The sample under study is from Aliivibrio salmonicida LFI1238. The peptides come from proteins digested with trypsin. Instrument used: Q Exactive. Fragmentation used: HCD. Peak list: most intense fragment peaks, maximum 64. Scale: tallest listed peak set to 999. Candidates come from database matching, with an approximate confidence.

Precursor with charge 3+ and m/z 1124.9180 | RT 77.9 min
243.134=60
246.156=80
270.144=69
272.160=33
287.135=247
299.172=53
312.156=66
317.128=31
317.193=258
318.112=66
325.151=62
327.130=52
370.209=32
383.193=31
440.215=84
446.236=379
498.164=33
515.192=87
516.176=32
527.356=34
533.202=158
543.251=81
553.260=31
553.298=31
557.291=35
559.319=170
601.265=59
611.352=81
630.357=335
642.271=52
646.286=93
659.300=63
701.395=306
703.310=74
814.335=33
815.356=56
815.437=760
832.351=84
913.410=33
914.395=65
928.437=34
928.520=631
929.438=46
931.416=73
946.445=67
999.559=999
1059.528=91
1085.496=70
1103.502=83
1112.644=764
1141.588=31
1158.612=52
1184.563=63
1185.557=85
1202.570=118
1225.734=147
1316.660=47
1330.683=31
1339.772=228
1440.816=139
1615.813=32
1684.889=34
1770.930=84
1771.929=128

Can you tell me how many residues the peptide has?
Residues: 33.

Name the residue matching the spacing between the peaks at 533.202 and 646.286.
Between the peaks lies a gap of 113.084, matching leucine or isoleucine (L/I), for which the residue mass is 113.084.

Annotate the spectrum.
246.156 y2 | 317.193 y3 | 446.236 y4 | 559.319 y5 | 630.357 y6 | 701.395 y7 | 815.437 y8 | 928.520 y9 | 999.559 y10 | 1112.644 y11 | 1225.734 y12 | 1339.772 y13 | 1440.816 y14 | 1770.930 y17 | 287.135 b3 | 533.202 b5 | 646.286 b6 | 703.310 b7 | 832.351 b8 | 931.416 b9 | 1103.502 b11 | 1202.570 b12 | 515.192 b5-H2O | 516.176 b5-NH3 | 814.335 b8-H2O | 913.410 b9-H2O | 914.395 b9-NH3 | 1085.496 b11-H2O | 1184.563 b12-H2O | 243.134 IE internal | 272.160 VTA internal | 299.172 ALN internal | 317.128 NAM internal | 318.112 AMD internal | 370.209 ALNA internal | 1185.557 b12-H2O isotope | 1771.929 y17 isotope

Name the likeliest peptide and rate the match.
TNAMDIGEVTAVISSISDQTNLLALNAAIEAAR
Confidence in the match: confident
Competing matches: n/a

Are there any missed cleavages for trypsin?
Zero missed sites.

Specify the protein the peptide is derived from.
Methyl-accepting chemotaxis protein (VSAL_I1636, B6EMD7), residues 372 to 404.